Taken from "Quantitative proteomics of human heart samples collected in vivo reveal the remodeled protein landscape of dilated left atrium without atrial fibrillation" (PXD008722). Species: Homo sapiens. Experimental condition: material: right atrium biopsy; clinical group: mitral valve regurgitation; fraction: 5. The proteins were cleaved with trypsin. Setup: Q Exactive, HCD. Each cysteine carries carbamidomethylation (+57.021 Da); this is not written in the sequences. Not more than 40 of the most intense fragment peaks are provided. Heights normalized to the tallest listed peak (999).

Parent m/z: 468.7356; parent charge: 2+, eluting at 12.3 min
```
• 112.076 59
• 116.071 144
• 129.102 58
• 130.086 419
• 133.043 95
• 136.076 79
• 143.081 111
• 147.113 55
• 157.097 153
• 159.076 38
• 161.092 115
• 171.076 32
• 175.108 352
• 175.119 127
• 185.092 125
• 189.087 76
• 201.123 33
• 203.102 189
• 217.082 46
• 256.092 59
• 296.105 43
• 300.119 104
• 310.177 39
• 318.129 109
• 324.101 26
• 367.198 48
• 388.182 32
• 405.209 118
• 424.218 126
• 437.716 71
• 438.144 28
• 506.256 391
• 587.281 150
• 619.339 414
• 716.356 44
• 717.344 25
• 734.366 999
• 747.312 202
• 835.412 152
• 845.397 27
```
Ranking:
1. TTDLTTER: 0.99
Chemical formula: C37H65N11O17; Theoretical neutral mass: 935.4560 Da; Backbone bonds with an ion: 6 of 7; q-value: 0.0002; Taxon: Homo sapiens
Annotation: [(734.37, "y6"), (619.34, "y5"), (506.26, "y4"), (175.11, "a2"), (203.10, "b2"), (835.41, "y7"), (175.12, "y1"), (185.09, "b2-H2O"), (405.21, "y3"), (318.13, "b3"), (300.12, "b3-H2O"), (217.08, "int TD"), (716.36, "y6-H2O"), (310.18, "y5++"), (388.18, "y3-NH3"), (717.34, "y6-NH3")]
Further peaks fit a co-eluting peptide: STCYGGYK, 2+, precursor 468.20. Ions: y1 147.11, b2 189.09, y3 367.20, y4 424.22, y5 587.28, y6 747.31